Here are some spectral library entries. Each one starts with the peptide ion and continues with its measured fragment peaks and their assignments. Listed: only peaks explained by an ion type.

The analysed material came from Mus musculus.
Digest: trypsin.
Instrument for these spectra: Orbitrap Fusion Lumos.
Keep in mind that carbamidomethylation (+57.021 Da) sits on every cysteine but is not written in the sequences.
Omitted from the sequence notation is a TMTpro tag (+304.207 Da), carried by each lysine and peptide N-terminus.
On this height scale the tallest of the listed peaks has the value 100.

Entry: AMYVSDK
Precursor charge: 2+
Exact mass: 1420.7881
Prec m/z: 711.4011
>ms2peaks
136.08 ... 10 [imm(Y)]
267.12 ... 6 [internal MY-CO]
295.11 ... 5 [internal MY]
305.21 ... 57 [intact tag]
348.26 ... 31 [a1]
376.25 ... 100 [b1]
451.32 ... 84 [y1]
479.30 ... 16 [a2]
507.29 ... 81 [b2]
566.35 ... 16 [y2]
642.36 ... 15 [a3]
653.38 ... 41 [y3]
670.35 ... 79 [b3]
752.45 ... 6 [y4]
769.42 ... 12 [b4]
$$$$
P(correct): 0.99